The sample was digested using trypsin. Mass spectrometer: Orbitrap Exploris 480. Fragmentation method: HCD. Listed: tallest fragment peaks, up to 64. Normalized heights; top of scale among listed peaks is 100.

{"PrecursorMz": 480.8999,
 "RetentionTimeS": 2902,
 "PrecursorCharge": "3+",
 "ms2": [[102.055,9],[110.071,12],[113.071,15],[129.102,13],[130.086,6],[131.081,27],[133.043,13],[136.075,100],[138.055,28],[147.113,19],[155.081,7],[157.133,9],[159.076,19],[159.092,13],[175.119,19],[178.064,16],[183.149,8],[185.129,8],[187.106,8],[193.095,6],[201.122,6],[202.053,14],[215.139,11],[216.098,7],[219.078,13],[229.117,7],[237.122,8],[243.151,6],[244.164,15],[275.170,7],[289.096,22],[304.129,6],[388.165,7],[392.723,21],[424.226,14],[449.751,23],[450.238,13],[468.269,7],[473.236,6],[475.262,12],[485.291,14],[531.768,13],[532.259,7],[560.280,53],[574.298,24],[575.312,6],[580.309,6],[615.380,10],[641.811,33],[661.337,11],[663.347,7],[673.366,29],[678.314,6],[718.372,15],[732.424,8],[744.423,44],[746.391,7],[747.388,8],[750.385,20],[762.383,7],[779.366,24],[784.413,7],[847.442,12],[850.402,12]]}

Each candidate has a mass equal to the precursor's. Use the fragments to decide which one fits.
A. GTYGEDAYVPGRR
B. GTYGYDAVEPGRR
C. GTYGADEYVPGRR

Choose B, GTYGYDAVEPGRR. How many b and y ions does each candidate match? 7 for A, 9 for B and 7 for C.

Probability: 99%
Assignments: 102.055 immonium E, 131.081 a2, 136.075 immonium Y, 159.076 b2, 175.119 y1, 243.151 y4 2+, 304.129 b3-H2O, 392.723 y7 2+, 450.238 y8 2+, 468.269 y4-NH3, 485.291 y4, 531.768 y9 2+, 560.280 y10 2+, 641.811 y11 2+